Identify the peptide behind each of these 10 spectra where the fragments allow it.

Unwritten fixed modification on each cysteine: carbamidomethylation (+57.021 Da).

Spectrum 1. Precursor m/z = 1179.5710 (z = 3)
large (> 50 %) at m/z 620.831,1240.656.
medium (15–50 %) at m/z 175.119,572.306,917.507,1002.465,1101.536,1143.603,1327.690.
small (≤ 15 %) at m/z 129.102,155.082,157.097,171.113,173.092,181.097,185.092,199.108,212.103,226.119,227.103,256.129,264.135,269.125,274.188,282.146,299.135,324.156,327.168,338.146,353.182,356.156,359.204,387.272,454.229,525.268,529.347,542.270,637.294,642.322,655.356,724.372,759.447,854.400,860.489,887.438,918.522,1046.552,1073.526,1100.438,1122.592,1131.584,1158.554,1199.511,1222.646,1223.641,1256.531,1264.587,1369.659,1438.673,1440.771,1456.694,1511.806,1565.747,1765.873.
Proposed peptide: GAEAGRIS[Phospho]YDVGPNSPTTATALSPPEGTTEAAIVR, probability 99%
Modified residues: phosphorylation on S8
Error: +2.3 ppm
Backbone bonds with an ion: 17 of 34
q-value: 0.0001
Order not fixed by the main ion series: G1-R6, S8-D10, P13-T20, T28-E30
Labelled peaks:
int(VG-28): 129.102
int(GP): 155.082
int(VG): 157.097
int(PT-28): 171.113
int(TA): 173.092
y1: 175.119
int(PT-18): 181.097
int(SP): 185.092
int(PT): 199.108
int(PN): 212.103
int(PE): 227.103
int(SPP-18): 264.135
int(GPN): 269.125
y2: 274.188
int(SPP): 282.146
int(PNS): 299.135
int(PPE): 324.156
int(GPNS): 356.156
y3: 387.272
y5: 529.347
b6: 542.270
y11^2: 572.306
y12^2: 620.831
b7: 655.356
b8-98: 724.372
y8: 860.489
b9-98: 887.438
y9: 917.507
b10-98: 1002.465
y10: 1046.552
b10: 1100.438
b11-98: 1101.536
y11: 1143.603
b12-98: 1158.554
b11: 1199.511
y12-18: 1222.646
y12-18+i: 1223.641
y12: 1240.656
b12: 1256.531
y13: 1327.690
b14-98: 1369.659
y14: 1440.771
b15-98: 1456.694
y15: 1511.806

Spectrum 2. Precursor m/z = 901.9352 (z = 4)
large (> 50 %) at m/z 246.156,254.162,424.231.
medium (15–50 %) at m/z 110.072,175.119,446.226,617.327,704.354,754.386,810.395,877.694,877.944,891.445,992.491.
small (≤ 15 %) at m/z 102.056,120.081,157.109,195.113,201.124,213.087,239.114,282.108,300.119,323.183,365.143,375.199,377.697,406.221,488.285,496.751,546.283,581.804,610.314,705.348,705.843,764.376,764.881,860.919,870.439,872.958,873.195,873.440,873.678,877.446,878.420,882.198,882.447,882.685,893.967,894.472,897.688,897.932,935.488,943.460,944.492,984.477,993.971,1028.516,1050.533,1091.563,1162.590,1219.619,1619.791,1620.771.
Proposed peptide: RPS[Phospho]TPGGRPIPMTVVEETPDSTGAVTHHEIEAR, probability 65% / RPST[Phospho]PGGRPIPMTVVEETPDSTGAVTHHEIEAR, probability 30%
Labelled peaks (top candidate):
imm(E): 102.056
imm(H): 110.072
y1-18: 157.109
y1: 175.119
int(TV): 201.124
int(PD): 213.087
int(TH): 239.114
y2: 246.156
b2: 254.162
int(PDS-18): 282.108
int(PDS): 300.119
b3-98: 323.183
y3: 375.199
y6^2: 377.697
b4-98: 424.231
y7^2: 446.226
y4: 488.285
y8^2: 496.751
y9^2: 546.283
y10^2: 581.804
y11^2: 610.314
y5: 617.327
y13^2: 704.354
b13-18^2: 705.843
y6: 754.386
b14^2: 764.376
b14^2+i: 764.881
y15^2: 810.395
y16^2: 860.919
y7-18: 873.440
p-98^4: 877.446
p-98^4+i: 877.694
p-98^4+2i: 877.944
y7: 891.445
b17-98^2: 893.967
b17-98^2+i: 894.472
p-17^4: 897.688
p-17^4+i: 897.932
b18-98^2: 944.492
b18-18^2: 984.477
y8: 992.491
y29^3: 1028.516
b20-98^2: 1050.533
y9: 1091.563
y10: 1162.590
y11: 1219.619
y15: 1619.791

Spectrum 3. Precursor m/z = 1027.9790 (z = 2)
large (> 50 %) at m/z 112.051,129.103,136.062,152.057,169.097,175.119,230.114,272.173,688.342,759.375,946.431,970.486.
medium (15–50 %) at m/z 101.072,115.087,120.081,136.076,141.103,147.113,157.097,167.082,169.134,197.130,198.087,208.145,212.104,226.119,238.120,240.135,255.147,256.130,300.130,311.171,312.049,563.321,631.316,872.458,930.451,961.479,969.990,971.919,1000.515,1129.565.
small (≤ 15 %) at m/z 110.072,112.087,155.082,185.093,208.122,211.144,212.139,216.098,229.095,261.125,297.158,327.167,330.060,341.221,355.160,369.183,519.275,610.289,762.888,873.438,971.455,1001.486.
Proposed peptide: QSINSTS[Phospho]KEQLAGGSTNPR, probability 60% / QSINST[Phospho]SKEQLAGGSTNPR, probability 15% / QSINS[Phospho]TSKEQLAGGSTNPR, probability 15%
Labelled peaks (top candidate):
a1: 101.072
imm(R-17): 112.087
y1: 175.119
b2-18: 198.087
b2: 216.098
y2-17: 255.147
y2: 272.173
b3-18: 311.171
y3-17: 369.183
b6: 631.316
y7: 688.342
y8: 759.375
y9: 872.458
y10: 1000.515
y11: 1129.565

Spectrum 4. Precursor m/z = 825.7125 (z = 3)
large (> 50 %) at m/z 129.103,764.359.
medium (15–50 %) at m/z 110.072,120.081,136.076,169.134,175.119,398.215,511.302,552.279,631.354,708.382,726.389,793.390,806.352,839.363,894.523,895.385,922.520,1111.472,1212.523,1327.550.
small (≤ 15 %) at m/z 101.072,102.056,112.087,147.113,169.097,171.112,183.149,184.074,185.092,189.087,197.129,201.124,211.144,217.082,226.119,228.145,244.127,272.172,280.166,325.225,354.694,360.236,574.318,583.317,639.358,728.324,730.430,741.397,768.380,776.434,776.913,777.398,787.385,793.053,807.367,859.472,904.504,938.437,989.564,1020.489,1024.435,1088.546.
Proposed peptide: RAS[Phospho]TIQSPVKDTSEMPDTFER, probability 55% / RAST[Phospho]IQSPVKDTSEMPDTFER, probability 40%
Labelled peaks (top candidate):
imm(Q): 101.072
imm(E): 102.056
imm(R-17): 112.087
imm(F): 120.081
int(PV-28): 169.134
y1: 175.119
int(SP): 185.092
int(TS): 189.087
int(PV): 197.129
int(DT): 217.082
y3^2: 226.119
b2: 228.145
int(KD): 244.127
int(PVK): 325.225
b4-98: 398.215
b5-98: 511.302
y4: 552.279
b11-98^2: 583.317
b6-98: 639.358
b7-98: 726.389
y12^2: 728.324
y6: 764.359
p-98^3: 793.053
p-98^3+i: 793.390
b7-18: 806.352
b9-98: 922.520
b9: 1020.489
y8: 1024.435
y9: 1111.472
y10: 1212.523
y11: 1327.550

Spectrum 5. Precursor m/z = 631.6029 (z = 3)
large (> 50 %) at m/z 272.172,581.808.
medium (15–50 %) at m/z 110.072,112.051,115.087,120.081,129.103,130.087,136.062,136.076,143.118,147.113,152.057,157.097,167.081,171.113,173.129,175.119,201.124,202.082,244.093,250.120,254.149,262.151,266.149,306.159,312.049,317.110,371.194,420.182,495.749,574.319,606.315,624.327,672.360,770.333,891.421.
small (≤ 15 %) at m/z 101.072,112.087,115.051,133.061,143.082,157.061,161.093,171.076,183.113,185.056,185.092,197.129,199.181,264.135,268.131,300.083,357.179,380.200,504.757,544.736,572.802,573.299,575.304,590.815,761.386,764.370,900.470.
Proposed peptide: SNDQLLSPTS[Phospho]PPHS[Phospho]PR, probability 45% / SNDQLLS[Phospho]PTSPPHS[Phospho]PR, probability 40%
Labelled peaks (top candidate):
imm(Q): 101.072
imm(H): 110.072
imm(R-17): 112.087
y1: 175.119
b2-17: 185.056
b2: 202.082
y2: 272.172
b3-17: 300.083
b3: 317.110
int(DQL): 357.179
y7-98^2: 420.182
y5-98: 575.304
y6-98: 672.360
y6: 770.333

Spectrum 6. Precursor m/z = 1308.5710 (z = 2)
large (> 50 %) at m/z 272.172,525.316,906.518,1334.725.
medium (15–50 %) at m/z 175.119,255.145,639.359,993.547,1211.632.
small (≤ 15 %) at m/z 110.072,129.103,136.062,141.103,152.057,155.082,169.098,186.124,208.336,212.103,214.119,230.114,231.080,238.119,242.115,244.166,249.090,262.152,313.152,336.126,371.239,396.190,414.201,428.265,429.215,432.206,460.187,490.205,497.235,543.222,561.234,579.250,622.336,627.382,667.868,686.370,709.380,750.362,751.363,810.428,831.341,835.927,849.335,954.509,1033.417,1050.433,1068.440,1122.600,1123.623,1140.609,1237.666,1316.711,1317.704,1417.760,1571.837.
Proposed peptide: TSAATM[Oxidation]SS[Phospho]NPGT[Phospho]PPFSPGLNPGVPR, probability 50% / TSAATM[Oxidation]S[Phospho]SNPGT[Phospho]PPFSPGLNPGVPR, probability 35%
Labelled peaks (top candidate):
int(PG): 155.082
y1: 175.119
int(NP): 212.103
int(SAA): 230.114
int(TM[Oxidation]-18): 231.080
b3-18: 242.115
int(TM[Oxidation]): 249.090
y2-17: 255.145
y2: 272.172
b4-18: 313.152
y3: 371.239
b5-18: 414.201
y4: 428.265
int(PPFS): 429.215
b5: 432.206
y5: 525.316
b6-18: 561.234
b6: 579.250
y6-17: 622.336
y6: 639.359
y13^2: 667.868
y14-98^2: 709.380
b9-98: 849.335
y9: 906.518
y10: 993.547
y11-18: 1122.600
y11: 1140.609
y12: 1237.666
y13-18: 1316.711
y13-17: 1317.704
y13: 1334.725
y14-98: 1417.760
y16-98: 1571.837

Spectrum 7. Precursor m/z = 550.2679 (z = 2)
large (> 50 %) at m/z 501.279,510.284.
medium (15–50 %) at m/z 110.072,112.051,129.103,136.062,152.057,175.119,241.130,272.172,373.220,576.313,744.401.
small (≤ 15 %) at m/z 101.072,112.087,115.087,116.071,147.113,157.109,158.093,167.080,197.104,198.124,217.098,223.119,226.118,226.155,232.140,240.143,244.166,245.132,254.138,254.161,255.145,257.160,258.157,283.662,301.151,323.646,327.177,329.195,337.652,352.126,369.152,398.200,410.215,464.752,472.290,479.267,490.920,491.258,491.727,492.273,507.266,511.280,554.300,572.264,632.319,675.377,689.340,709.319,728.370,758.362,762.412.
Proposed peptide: TRS[Phospho]VGASSVR, probability 98%
Modified residues: phosphorylation on S3
Error: +2.7 ppm
Backbone bonds with an ion: 4 of 9
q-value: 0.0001
Order not fixed by the main ion series: T1-R2, G5-V9
Labelled peaks:
imm(R-17): 112.087
y1-18: 157.109
y1-17: 158.093
y1: 175.119
b2-18: 240.143
b2-17: 241.130
y2-17: 257.160
b2: 258.157
b3-98: 327.177
p-98^2: 501.279
b6-98: 554.300
y6: 576.313
y7: 675.377
b8-98: 728.370
y8-98: 744.401

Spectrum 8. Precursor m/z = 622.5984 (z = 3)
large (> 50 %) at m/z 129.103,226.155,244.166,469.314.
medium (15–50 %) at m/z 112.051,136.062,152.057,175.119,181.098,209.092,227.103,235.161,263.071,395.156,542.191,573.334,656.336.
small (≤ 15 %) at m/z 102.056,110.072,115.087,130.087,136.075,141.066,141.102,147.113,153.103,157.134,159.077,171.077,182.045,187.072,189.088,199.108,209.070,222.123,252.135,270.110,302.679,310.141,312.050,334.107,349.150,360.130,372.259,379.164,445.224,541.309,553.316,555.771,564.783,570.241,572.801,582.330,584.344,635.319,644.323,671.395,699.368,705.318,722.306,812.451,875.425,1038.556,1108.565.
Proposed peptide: EPADM[Oxidation]ST[Phospho]PELDDPKPK, probability 75% / EPADM[Oxidation]S[Phospho]TPELDDPKPK, probability 25%
Labelled peaks (top candidate):
a1: 102.056
y1-18: 129.103
y1-17: 130.087
y1: 147.113
int(AD-28): 159.077
int(AD): 187.072
a2: 199.108
b2-18: 209.092
y2-18: 226.155
b2: 227.103
y4^2: 235.161
y2: 244.166
int(DM[Oxidation]): 263.071
int(ADM[Oxidation]): 334.107
y3: 372.259
b4-18: 395.156
y4: 469.314
b5-18: 542.191
int(PELDD): 570.241
y5: 584.344
y6: 699.368
y7: 812.451
y9: 1038.556

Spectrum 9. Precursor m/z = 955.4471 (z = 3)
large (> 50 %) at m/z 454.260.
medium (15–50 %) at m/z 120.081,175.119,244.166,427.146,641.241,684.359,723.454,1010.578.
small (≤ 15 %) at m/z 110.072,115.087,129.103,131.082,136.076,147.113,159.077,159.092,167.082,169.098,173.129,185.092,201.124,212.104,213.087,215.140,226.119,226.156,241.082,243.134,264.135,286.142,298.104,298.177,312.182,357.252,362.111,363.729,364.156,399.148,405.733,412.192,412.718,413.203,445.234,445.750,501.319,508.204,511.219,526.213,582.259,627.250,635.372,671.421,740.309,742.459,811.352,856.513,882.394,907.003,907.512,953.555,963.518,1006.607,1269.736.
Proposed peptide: ISIEESM[Oxidation]EPASADS[Phospho]PTLGPNAGLGGLVR, probability 55% / ISIEESM[Oxidation]EPASADSPT[Phospho]LGPNAGLGGLVR, probability 10% / ISIEES[Phospho]M[Oxidation]EPASADSPTLGPNAGLGGLVR, probability 10% / ISIEESM[Oxidation]EPAS[Phospho]ADSPTLGPNAGLGGLVR, probability 10%
Labelled peaks (top candidate):
a2: 173.129
y1: 175.119
b2: 201.124
y5: 501.319
y7: 671.421
y8: 742.459
y10: 953.555
y11: 1010.578

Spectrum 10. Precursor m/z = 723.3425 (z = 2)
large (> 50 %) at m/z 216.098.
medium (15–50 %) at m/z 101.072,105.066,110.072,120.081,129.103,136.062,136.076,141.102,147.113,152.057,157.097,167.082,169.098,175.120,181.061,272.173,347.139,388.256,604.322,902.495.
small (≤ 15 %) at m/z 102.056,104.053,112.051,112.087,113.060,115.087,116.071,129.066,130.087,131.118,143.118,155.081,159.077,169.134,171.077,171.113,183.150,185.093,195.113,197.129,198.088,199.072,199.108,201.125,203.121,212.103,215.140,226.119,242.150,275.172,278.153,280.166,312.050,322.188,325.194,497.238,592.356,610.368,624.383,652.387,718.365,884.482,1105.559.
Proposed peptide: SQMVS[Phospho]STTGVLGAK, probability 35% / SQMVSS[Phospho]TTGVLGAK, probability 30% / SQMVSST[Phospho]TGVLGAK, probability 15% / SQMVSSTT[Phospho]GVLGAK, probability 10%
Labelled peaks (top candidate):
imm(Q): 101.072
imm(M): 104.053
y1-18: 129.103
y1-17: 130.087
y1: 147.113
b2-18: 198.088
b2-17: 199.072
y2-17: 201.125
b2: 216.098
int(LGA): 242.150
y3: 275.172
b3: 347.139
y4: 388.256
y10-98: 902.495

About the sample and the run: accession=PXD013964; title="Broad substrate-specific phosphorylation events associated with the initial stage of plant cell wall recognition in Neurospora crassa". The sample was obtained from Neurospora crassa. Protein digestion was performed with trypsin. Tandem mass spectra were obtained on Q Exactive.